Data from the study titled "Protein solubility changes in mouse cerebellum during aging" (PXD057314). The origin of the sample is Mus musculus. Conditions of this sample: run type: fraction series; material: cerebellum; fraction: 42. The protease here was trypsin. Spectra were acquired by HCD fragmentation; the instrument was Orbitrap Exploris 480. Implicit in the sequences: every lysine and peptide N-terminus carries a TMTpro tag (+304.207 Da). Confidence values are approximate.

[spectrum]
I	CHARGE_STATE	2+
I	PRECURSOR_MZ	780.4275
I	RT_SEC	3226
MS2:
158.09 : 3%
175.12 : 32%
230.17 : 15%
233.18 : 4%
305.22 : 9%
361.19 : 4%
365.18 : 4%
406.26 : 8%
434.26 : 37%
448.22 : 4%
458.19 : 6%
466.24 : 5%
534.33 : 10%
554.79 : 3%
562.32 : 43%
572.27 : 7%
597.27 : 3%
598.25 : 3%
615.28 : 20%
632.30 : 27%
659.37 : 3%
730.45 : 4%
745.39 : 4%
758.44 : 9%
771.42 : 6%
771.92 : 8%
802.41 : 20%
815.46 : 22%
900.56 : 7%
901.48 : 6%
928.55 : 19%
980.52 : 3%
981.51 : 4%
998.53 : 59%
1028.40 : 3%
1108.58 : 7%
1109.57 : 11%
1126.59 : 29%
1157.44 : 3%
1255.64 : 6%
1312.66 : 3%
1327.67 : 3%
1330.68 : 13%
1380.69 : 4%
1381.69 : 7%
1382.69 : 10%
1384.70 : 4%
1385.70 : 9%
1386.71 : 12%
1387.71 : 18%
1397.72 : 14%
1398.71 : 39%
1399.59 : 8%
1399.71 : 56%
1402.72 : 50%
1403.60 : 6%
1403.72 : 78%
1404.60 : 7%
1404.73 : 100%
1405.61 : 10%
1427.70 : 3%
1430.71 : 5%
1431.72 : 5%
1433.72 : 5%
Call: EQPVGLPSSGER, 0.99
PTMs: only the fixed ones
Molecular formula: C60[13C]7H111N17[15N]2O23
Monoisotopic mass: 1558.8276 Da
Matched intensity: 45%
Bond coverage: 9 of 11
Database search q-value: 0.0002
Species: Mus musculus
Neutral mass: 1558.840 Da
Order not fixed by the main ion series: P7-S8, G10-E11
Identified fragments:
* 175.12 = y1
* 361.19 = y3
* 448.22 = y4
* 632.30 = y6
* 745.39 = y7
* 802.41 = y8
* 901.48 = y9
* 998.53 = y10
* 1126.59 = y11
* 434.26 = b1
* 562.32 = b2
* 659.37 = b3
* 758.44 = b4
* 815.46 = b5
* 928.55 = b6
* 158.09 = y1-17
* 615.28 = y6-17
* 980.52 = y10-18
* 981.51 = y10-17
* 1108.58 = y11-18
* 1109.57 = y11-17
* 554.79 = y11-18^2
* 406.26 = a1
* 534.33 = a2
* 730.45 = a4
* 900.56 = a6
* 771.42 = precursor-18^2
* 771.92 = precursor-17^2
* 458.19 = PSSGE internal
* 305.22 = cleaved tag